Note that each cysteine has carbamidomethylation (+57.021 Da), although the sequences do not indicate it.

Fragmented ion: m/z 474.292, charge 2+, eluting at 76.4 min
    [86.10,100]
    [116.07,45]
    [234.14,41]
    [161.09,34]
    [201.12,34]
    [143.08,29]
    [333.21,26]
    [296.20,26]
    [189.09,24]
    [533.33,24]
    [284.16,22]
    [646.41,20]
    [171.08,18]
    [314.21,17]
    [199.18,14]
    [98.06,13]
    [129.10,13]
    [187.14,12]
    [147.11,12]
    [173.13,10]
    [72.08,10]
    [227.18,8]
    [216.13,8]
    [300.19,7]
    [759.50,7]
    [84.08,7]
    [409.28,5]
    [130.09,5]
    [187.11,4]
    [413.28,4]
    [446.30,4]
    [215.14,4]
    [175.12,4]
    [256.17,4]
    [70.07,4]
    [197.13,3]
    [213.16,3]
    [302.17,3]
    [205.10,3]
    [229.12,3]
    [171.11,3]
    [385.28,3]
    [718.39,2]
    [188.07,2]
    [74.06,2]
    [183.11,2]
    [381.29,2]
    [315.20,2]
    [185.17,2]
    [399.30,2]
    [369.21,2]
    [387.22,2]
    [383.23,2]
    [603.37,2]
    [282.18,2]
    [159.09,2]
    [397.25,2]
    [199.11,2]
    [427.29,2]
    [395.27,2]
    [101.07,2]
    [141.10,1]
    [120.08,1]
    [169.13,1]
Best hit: STLLSIVSK [99%]
Theoretical neutral mass: 946.5699 Da | Bonds covered: 7 of 8 | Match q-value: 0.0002 | Protein: GTPase Obg (obg, Q99TK9) | Neutral mass: 946.569 Da | Order not shown by the fragments: S1-T2
Assigned peaks:
    [86.10,100] (imm(L/I))
    [116.07,45] (none)
    [234.14,41] (y2)
    [161.09,34] (a2)
    [201.12,34] (internal LS)
    [143.08,29] (none)
    [333.21,26] (y3)
    [296.20,26] (internal LLS-H2O)
    [189.09,24] (b2)
    [533.33,24] (y5)
    [284.16,22] (b3-H2O)
    [646.41,20] (y6)
    [171.08,18] (b2-H2O)
    [314.21,17] (internal LLS)
    [199.18,14] (internal LL-CO)
    [98.06,13] (none)
    [129.10,13] (y1-H2O)
    [187.14,12] (none)
    [147.11,12] (y1)
    [173.13,10] (internal LS-CO)
    [72.08,10] (imm(V))
    [227.18,8] (internal LL)
    [216.13,8] (y2-H2O)
    [300.19,7] (internal SIV)
    [759.50,7] (y7)
    [84.08,7] (imm(K-NH3))
    [409.28,5] (none)
    [130.09,5] (y1-NH3)
    [187.11,4] (internal VS)
    [413.28,4] (internal LSIV)
    [446.30,4] (y4)
    [215.14,4] (y4-NH3^2+)
    [175.12,4] (none)
    [256.17,4] (none)
    [70.07,4] (none)
    [197.13,3] (none)
    [213.16,3] (internal IV)
    [302.17,3] (b3)
    [205.10,3] (none)
    [229.12,3] (none)
    [171.11,3] (none)
    [385.28,3] (none)
    [718.39,2] (none)
    [188.07,2] (none)
    [74.06,2] (imm(T))
    [183.11,2] (internal LS-H2O)
    [381.29,2] (none)
    [315.20,2] (y3-H2O)
    [185.17,2] (internal IV-CO)
    [399.30,2] (none)
    [369.21,2] (none)
    [387.22,2] (internal SIVS)
    [383.23,2] (none)
    [603.37,2] (none)
    [282.18,2] (internal SIV-H2O)
    [159.09,2] (none)
    [397.25,2] (b4-H2O)
    [199.11,2] (none)
    [427.29,2] (internal LLSI)
    [395.27,2] (none)
    [101.07,2] (none)
    [141.10,1] (none)
    [120.08,1] (none)
    [169.13,1] (none)

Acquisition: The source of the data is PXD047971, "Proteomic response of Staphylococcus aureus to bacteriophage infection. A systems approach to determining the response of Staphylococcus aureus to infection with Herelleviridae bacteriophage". The sample was taken from Staphylococcus aureus. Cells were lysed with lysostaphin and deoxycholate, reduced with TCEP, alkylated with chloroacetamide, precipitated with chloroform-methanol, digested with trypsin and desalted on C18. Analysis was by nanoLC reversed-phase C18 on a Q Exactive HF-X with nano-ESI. Conditions of this sample: strain: SA191REV (sequence type 239); material: cells; medium: LB. Proteins were subjected to digestion with trypsin.